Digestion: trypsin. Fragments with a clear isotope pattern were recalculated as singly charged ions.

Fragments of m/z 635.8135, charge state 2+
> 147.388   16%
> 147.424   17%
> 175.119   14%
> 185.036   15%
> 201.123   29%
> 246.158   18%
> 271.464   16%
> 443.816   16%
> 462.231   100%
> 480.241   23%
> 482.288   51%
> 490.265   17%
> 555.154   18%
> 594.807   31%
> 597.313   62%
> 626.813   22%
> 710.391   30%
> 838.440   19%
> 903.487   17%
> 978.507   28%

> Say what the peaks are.
175.119: y1, 246.158: y2, 482.288: y4, 597.313: y5, 710.391: y6, 838.440: y7, 978.507: y9-CH4SO, 201.123: a2, 626.813: precursor-H2O++

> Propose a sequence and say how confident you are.
* EVGM[Oxidation]QLDHVAR: 99%

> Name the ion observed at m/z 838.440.
m/z 838.440 is due to y7, that is, the last 7 residues (QLDHVAR), charge 1+.

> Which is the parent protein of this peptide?
Atlastin-like (LOC113504945, A0A7E5WSI4, Trichoplusia ni), residues 487 to 497.